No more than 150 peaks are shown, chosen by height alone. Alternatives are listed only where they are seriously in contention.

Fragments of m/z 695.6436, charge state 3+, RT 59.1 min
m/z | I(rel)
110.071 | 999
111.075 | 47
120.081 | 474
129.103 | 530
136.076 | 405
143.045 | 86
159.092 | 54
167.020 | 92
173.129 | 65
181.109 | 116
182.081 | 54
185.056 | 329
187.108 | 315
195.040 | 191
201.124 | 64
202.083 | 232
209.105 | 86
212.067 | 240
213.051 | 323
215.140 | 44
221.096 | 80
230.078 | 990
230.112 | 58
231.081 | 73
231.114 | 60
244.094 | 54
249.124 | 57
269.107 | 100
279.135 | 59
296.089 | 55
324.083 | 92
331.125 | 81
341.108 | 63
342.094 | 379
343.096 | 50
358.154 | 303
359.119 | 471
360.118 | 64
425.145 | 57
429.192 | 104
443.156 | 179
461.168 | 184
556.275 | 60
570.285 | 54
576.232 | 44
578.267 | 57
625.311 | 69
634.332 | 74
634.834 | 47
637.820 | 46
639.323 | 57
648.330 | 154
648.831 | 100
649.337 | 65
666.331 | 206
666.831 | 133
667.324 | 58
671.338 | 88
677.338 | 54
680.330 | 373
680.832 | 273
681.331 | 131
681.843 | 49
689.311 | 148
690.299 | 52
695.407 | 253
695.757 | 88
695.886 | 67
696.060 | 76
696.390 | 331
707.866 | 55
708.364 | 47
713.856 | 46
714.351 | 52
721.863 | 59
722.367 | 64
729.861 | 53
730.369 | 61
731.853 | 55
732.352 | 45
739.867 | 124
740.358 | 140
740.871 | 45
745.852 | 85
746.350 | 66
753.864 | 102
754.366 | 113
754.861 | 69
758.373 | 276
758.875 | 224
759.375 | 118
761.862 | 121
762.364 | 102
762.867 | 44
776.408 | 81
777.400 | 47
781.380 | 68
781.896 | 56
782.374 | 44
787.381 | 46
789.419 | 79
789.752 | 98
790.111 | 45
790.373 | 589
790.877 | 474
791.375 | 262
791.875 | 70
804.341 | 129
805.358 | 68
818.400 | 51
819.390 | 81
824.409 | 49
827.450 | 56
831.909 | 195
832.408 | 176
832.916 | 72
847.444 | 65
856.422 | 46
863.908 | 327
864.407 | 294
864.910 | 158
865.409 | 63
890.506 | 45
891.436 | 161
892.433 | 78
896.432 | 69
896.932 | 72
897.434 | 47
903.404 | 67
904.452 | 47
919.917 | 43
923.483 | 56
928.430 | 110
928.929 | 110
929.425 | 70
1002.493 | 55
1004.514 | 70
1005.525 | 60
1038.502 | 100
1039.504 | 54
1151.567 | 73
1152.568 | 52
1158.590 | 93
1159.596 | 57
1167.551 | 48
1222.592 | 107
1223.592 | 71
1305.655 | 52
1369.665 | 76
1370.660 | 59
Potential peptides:
- DNEFGYSNRVVDLM(+15.99)AHMA (0.99)
Formula: C88H133N25O30S2
Error: -0.1 ppm
Cleavages seen: 13 of 17
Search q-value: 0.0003
Protein match: Glyceraldehyde-3-phosphate dehydrogenase (GAPDH, P04406)
Taxon: Homo sapiens
Observed mass: 2083.909 Da
Fragment ions: [(110.071, "imm(H)"), (230.078, "b2"), (790.373, "y14++"), (120.081, "imm(F)"), (790.877, "y14++ iso1"), (359.119, "b3"), (136.076, "imm(Y)"), (342.094, "b3-NH3"), (680.330, "y12++"), (863.908, "y15++"), (213.051, "b2-NH3"), (358.154, "y3"), (864.407, "y15++ iso1"), (758.373, "y14-CH4SO++"), (680.832, "y12++ iso1"), (791.375, "y14++ iso2"), (212.067, "b2-H2O"), (202.083, "a2"), (758.875, "y14-CH4SO++ iso1"), (831.909, "y15-CH4SO++"), (832.408, "y15-CH4SO++ iso1"), (864.910, "y15++ iso2"), (648.330, "y12-CH4SO++"), (689.311, "y6"), (681.331, "y12++ iso2"), (804.341, "y7"), (761.862, "y13++"), (759.375, "y14-CH4SO++ iso2"), (181.109, "int AH-CO"), (928.929, "y16++ iso1"), (928.430, "y16++"), (429.192, "y4"), (762.364, "y13++ iso1"), (648.831, "y12-CH4SO++ iso1"), (269.107, "int HM"), (1158.590, "y10"), (209.105, "int AH"), (331.125, "a3"), (221.096, "y2"), (231.081, "b2 iso1"), (896.932, "y16-CH4SO++ iso1"), (832.916, "y15-CH4SO++ iso2"), (791.875, "y14++ iso3"), (929.425, "y16++ iso2"), (896.432, "y16-CH4SO++"), (625.311, "y6-CH4SO"), (903.404, "y8"), (649.337, "y12-CH4SO++ iso2"), (341.108, "b3-H2O"), (865.409, "y15++ iso3"), (1159.596, "y10 iso1"), (244.094, "int NE"), (729.861, "y13-CH4SO++"), (690.299, "b12-NH3++"), (343.096, "b3-NH3 iso1"), (897.434, "y16-CH4SO++ iso2"), (111.075, "imm(H) iso1"), (576.232, "y5"), (762.867, "y13++ iso2")]

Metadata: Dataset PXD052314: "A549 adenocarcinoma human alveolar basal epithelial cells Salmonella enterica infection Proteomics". The study's record names Escherichia coli and Homo sapiens. Sample conditions: strain: A549; material: cells. The peptides under study were measured in the absence of a protease digestion step. Peptides were fragmented with HCD and the spectra were recorded on Orbitrap Exploris 480.